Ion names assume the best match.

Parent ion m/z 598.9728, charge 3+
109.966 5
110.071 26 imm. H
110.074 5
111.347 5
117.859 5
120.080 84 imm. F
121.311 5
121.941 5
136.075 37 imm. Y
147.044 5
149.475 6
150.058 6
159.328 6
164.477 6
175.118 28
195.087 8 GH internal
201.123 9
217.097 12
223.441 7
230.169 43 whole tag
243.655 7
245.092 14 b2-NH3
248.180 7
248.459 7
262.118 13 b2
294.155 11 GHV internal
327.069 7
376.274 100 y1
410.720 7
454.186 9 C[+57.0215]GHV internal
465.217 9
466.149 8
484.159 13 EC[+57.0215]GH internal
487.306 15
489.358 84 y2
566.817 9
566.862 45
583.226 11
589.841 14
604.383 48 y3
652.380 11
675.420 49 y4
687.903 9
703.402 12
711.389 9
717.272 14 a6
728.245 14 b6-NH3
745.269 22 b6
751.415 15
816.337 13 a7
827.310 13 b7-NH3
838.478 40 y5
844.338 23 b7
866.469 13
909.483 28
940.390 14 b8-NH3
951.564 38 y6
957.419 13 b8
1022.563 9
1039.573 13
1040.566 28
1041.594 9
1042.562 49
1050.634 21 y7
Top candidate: FNEC[+57.0215]GHVLYADIK[+229.1629] (confidence 99%)
PTMs: carbamidomethylation on C4 and a TMT 6/10/11-plex tag on K13 | Elemental formula: C78[13C]4H124N19[15N]O23S | Precursor error: -0.4 ppm | Backbone bonds with an ion: 8 of 12 | From protein: RRM domain-containing protein (HNRNPM, A0ABI7ZIK1) | Residues: 724-736 | Species: Felis catus | Neutral mass: 1793.897 Da | Order taken from the database: F1-N2, E3-H6

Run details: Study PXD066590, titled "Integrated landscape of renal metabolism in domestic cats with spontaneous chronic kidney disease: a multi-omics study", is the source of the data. The biological source of the sample is Felis catus. The proteins were cleaved with trypsin. Instrument: Orbitrap Fusion Lumos.